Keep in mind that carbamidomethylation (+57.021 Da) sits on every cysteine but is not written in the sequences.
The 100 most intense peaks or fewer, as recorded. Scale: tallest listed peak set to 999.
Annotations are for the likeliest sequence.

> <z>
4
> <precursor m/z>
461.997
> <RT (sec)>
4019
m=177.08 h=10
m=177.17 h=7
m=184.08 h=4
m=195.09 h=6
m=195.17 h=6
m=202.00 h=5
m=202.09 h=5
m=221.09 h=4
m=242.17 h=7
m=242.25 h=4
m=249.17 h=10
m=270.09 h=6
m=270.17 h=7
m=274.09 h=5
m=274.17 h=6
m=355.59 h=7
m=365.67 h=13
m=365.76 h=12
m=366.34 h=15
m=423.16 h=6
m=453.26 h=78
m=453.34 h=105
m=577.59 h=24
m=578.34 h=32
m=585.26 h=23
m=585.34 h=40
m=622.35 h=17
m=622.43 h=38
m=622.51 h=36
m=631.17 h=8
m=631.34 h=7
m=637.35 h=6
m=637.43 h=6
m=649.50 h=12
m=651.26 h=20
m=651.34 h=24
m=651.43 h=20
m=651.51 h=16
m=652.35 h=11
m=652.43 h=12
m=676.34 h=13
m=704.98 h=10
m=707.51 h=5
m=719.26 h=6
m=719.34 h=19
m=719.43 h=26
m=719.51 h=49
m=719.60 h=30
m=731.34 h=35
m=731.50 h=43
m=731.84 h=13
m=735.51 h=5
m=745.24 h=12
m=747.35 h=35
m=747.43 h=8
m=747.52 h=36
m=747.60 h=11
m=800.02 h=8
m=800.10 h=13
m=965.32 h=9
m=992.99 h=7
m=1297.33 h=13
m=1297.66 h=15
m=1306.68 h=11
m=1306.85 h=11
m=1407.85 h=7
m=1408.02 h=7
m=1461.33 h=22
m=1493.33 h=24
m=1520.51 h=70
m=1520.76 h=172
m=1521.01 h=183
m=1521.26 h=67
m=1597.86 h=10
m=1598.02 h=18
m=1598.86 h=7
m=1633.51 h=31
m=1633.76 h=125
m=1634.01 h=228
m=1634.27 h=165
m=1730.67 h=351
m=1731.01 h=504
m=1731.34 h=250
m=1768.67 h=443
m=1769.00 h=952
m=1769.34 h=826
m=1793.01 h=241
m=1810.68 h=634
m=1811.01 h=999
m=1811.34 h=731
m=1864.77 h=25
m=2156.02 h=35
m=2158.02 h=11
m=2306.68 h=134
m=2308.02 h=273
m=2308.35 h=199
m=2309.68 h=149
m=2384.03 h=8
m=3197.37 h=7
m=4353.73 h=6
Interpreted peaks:
y6+: 747.52
y10++: 585.34
y11+: 1306.85
y12+: 1407.85
y13+: 1521.01
y14+: 1634.01
y15+: 1731.01
b14+: 1597.86
Peptide call: NPLLTHSTPHWEIATK
Assignment confidence: low, 50%
Could also be: anything else, low, 50%
Neutral mass: 1843.959 Da

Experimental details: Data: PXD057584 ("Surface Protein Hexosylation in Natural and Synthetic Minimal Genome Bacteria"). Organisms in this study: Mycoplasmoides genitalium G37 and Mycoplasma mycoides subsp. capri str. GM12. The sample: strain: JCVI-Syn3A; material: membrane-enriched cell fraction; genotype: synthetic minimal genome; medium: SP4 medium with 3 mg/mL maltose; time: stationary phase; extract: trypsin/Lys-C digest, C18 cleanup. Proteins were cut into peptides with trypsin. These spectra were measured on LTQ Orbitrap Velos Pro. Fragment tolerance: 0.5 m/z.